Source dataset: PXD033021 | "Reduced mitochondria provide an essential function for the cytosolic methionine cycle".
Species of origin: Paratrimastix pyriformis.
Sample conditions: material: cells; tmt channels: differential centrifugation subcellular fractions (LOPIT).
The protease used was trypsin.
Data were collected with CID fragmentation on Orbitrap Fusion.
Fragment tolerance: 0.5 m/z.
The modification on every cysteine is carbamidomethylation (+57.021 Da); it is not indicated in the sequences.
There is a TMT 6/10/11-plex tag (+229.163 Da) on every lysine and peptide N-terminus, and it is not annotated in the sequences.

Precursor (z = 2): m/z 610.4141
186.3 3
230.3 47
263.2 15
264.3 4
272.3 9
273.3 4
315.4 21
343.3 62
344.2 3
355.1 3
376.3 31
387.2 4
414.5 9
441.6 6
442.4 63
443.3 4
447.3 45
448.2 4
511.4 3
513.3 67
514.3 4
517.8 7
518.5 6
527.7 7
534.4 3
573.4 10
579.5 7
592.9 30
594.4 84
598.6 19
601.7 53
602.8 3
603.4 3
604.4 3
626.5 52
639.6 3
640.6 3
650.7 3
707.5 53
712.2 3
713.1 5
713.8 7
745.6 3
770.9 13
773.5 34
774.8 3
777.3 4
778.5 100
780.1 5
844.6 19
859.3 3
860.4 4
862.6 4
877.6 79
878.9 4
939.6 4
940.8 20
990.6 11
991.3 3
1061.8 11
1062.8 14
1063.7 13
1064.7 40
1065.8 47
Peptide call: LVALFAK
How sure: firm, 99%
Molecular formula: C54[13C]8H104N10[15N]2O12
Calculated mass: 1218.8106 Da
Explained intensity: 65%
Cleavages seen: 6 of 6
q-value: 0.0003
Source protein: N-terminal acetyltransferase A complex auxiliary subunit NAA15 (PAPYR_9584, A0ABQ8UAQ7)
Protein positions: 481-487
Precursor neutral mass: 1218.814 Da
Matched peaks: 376.3 -> y1, 447.3 -> y2, 594.4 -> y3, 707.5 -> y4, 778.5 -> y5, 877.6 -> y6, 343.3 -> b1, 442.4 -> b2, 513.3 -> b3, 626.5 -> b4, 773.5 -> b5, 844.6 -> b6, 315.4 -> a1, 414.5 -> a2, 745.6 -> a5, 601.7 -> p-18^2+, 443.3 -> b2 isotope, 448.2 -> y2 isotope, 514.3 -> b3 isotope